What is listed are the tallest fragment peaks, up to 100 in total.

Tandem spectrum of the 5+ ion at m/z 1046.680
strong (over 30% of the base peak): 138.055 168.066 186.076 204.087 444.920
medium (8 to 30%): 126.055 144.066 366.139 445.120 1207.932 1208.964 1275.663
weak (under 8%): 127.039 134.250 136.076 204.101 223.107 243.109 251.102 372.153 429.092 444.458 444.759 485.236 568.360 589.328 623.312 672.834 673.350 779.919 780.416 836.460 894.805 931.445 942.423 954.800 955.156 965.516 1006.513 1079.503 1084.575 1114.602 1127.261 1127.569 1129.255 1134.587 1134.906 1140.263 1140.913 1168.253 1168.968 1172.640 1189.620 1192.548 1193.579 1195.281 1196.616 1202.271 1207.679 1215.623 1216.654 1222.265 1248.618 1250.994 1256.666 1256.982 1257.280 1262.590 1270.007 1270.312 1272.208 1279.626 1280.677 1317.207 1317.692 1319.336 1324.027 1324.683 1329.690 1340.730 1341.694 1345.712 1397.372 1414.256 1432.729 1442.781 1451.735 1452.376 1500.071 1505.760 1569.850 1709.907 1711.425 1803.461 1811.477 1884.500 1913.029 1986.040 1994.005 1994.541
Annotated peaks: {"931.445": "y8", "623.312": "y11 2+", "672.834": "y12 2+", "779.919": "y14 2+", "836.460": "y15 2+", "1345.712": "y25 2+", "243.109": "b2", "372.153": "b3", "485.236": "b4", "942.423": "b8", "1192.548": "b10", "138.055": "HexNAc fragment", "144.066": "HexNAc fragment", "168.066": "HexNAc-2H2O", "186.076": "HexNAc-H2O", "204.087": "HexNAc", "366.139": "HexHexNAc", "1140.263": "Y0 3+", "1207.932": "Y1 3+", "136.076": "Imm-Y", "780.416": "y14 2+ M+1"}
ID: NQELEDNVHISPNGSIITIVGTRPSNHGTYR plus an N-glycan near 1810 Da; its composition is open, taking the precursor as the M+1 isotope peak 0.90
Neutral mass: 5228.364 Da

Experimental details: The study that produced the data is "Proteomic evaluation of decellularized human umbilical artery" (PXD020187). The sample was obtained from Homo sapiens. Experimental condition: material: umbilical artery; treatment: native (not decellularized). For digestion, trypsin was used. Run on LTQ, fragmented with HCD.